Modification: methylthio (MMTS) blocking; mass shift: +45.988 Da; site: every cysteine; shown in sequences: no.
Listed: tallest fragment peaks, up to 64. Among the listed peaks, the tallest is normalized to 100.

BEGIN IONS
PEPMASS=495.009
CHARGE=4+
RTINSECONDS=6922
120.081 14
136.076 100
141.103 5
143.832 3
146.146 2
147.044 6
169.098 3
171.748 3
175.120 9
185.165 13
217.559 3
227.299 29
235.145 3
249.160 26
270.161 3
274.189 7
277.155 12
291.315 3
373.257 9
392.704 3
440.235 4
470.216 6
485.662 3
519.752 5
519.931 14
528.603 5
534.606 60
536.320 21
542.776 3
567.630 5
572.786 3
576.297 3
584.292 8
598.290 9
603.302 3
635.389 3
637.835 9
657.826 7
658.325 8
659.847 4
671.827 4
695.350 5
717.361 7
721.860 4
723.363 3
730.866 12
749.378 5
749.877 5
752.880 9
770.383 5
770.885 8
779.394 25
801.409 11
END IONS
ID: unassigned
Neutral mass: 1976.007 Da

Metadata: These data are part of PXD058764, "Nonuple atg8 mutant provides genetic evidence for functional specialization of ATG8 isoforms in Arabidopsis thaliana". Material from Arabidopsis thaliana was analysed. Experimental condition: strain: Col-0; material: seedlings, 7-day-old; extract: streptavidin pull-down of biotinylated proteins, on-bead trypsin digest. Enzyme used for proteolysis: trypsin. Spectra from Orbitrap Exploris 480, fragmentation method HCD.